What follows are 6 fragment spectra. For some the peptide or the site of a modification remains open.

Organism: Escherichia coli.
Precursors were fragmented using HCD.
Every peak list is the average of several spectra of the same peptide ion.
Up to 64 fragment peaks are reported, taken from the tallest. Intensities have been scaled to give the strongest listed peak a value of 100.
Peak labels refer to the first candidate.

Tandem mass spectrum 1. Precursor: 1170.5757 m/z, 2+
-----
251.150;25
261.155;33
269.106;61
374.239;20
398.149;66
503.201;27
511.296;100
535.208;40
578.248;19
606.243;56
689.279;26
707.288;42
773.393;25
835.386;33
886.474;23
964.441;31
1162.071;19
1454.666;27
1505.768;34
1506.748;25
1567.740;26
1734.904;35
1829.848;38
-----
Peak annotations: y2 261.16 | y3 374.24 | y4 511.30 | y6 773.39 | y7 886.47 | y12 1505.77 | y14 1734.90 | b2 269.11 | b3 398.15 | b4 535.21 | b5 606.24 | b6 707.29 | b7 835.39 | b12 1454.67 | b13 1567.74 | b15 1829.85 | b6-H2O 689.28 | b8-H2O 964.44 | a5 578.25 | precursor-NH3 2+ 1162.07 | int(HI) 251.15 | y12 isotope 1506.75
Candidates, best first:
#1 MHEHATKFETEIIFDHINK 0.99

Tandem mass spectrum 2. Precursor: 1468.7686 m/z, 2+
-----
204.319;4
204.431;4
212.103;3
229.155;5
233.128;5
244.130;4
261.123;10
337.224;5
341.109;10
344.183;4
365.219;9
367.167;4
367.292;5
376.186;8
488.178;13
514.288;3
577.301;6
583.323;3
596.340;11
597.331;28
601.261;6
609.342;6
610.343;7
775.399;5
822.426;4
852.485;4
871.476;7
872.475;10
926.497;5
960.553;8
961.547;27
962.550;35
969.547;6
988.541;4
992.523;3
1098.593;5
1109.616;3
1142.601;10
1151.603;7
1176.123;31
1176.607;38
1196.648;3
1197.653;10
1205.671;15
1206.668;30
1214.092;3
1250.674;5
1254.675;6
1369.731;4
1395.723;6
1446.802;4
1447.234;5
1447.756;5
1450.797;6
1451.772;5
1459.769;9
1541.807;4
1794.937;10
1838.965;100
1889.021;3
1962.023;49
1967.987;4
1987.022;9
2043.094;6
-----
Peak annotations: y9 969.55 | y10 1098.59 | y13 1395.72 | y17 1794.94 | y21 2+ 1176.12 | b7 871.48 | b9 1142.60 | b13 1541.81 | b16 1838.97 | b17 1967.99 | precursor-H2O 2+ 1459.77 | y21 2+ isotope 1176.61
Candidates, best first:
#1 LMIIDWVRDTINAPAEELGPSQLAQR 0.60

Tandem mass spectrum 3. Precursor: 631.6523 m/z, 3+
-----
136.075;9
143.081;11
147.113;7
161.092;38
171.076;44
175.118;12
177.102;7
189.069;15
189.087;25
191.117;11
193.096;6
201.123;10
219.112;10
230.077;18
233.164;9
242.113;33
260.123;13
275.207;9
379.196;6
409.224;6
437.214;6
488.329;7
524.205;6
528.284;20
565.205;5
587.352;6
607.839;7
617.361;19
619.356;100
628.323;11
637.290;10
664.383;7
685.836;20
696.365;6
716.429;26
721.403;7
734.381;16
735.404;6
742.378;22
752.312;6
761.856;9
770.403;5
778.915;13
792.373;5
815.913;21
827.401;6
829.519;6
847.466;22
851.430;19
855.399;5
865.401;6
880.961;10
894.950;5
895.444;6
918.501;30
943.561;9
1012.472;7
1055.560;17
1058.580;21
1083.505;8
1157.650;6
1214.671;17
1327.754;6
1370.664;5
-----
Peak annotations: y1 147.11 | y2 275.21 | y5 617.36 | y6 716.43 | y7 829.52 | y8 943.56 | y9 1058.58 | y10 1157.65 | y11 1214.67 | y11 2+ 607.84 | y12 1327.75 | y12 2+ 664.38 | b2 189.07 | y14-H2O 2+ 770.40 | b16-NH3 2+ 865.40
Candidates, best first:
#1 MGFN[+0.9840]N[+0.9840]LGVDNLVENVKK 0.99

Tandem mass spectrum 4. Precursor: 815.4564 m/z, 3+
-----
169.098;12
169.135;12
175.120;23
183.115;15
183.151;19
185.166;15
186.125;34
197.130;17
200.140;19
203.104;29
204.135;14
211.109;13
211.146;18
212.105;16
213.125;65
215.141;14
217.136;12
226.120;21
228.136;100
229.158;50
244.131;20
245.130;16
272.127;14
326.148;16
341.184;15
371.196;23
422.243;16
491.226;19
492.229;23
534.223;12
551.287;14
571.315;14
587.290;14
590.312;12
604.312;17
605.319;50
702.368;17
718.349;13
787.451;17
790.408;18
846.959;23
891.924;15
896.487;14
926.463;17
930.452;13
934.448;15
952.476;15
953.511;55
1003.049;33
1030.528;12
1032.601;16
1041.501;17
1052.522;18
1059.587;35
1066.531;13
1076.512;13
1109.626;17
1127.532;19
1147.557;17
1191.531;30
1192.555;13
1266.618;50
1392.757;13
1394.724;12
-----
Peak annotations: y2 204.14 | y4 422.24 | y5 551.29 | y8 926.46 | y9 1041.50 | y11 1266.62 | y12 1394.72 | y14 2+ 790.41 | y15 2+ 846.96 | y16 2+ 896.49 | y17 2+ 953.51 | y18 2+ 1003.05 | y19 2+ 1059.59 | b2 228.14 | y2-H2O 186.13 | b2-NH3 211.11 | a2 200.14
Candidates, best first:
#1 LNVLVNVLGKKPQDLFDEFAGK 0.99

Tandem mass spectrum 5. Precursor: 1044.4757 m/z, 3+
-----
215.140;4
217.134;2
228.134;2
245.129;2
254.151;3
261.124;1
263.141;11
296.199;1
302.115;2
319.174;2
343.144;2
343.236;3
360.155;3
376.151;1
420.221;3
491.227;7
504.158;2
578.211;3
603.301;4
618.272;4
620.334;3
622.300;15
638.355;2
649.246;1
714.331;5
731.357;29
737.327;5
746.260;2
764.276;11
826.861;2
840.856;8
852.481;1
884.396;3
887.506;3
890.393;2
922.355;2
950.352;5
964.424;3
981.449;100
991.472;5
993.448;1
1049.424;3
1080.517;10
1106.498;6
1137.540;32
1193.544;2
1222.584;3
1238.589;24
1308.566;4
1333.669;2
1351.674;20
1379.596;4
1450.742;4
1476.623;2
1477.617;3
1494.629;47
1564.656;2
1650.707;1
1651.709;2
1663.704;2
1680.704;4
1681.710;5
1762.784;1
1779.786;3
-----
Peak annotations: y3 319.17 | y4 420.22 | y6 622.30 | y7 737.33 | y8 884.40 | y9 981.45 | y9 2+ 491.23 | y10 1080.52 | y11 1137.54 | y12 1238.59 | y13 1351.67 | y14 1450.74 | y9-NH3 964.42 | y13-H2O 1333.67 | b6-H2O 714.33 | int(IT) 215.14 | int(PF-CO) 217.13 | int(PF) 245.13 | int(GVP) 254.15 | int(PY) 261.12 | int(DW) 302.12 | int(PFD) 360.16 | int(PYD) 376.15 | int(PYDSD) 578.21 | int(PYDSDA) 649.25
Candidates, best first:
#1 LPMN[+0.9840]FQPYDSDADWVITGVPFDMATSGR 0.90

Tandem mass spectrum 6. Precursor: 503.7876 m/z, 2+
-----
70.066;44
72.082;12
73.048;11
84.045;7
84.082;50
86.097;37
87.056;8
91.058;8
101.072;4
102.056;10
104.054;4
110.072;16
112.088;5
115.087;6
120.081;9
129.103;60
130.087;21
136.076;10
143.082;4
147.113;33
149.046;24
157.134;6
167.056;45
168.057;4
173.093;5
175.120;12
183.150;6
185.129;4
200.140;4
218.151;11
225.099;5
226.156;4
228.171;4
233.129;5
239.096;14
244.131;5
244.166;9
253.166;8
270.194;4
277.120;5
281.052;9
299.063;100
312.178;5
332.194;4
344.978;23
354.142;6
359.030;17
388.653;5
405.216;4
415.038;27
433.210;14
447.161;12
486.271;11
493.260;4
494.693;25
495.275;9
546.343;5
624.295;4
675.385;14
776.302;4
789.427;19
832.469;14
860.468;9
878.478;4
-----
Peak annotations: y1 147.11 | y2 218.15 | y3 332.19 | b2 270.19 | b4 546.34 | b5 675.39 | b6 789.43 | b7 860.47 | y1-H2O 129.10 | y1-NH3 130.09 | y2-H2O 200.14 | b2-NH3 253.17 | a7 832.47 | precursor-NH3 2+ 495.28 | Imm-E-H2O 84.05 | Imm-K-NH3 84.08 | Imm-L/I 86.10 | Imm-N 87.06 | Imm-E 102.06 | Imm-R-NH3 112.09 | Imm-Y 136.08
Candidates, best first:
#1 LRIYENAK 0.99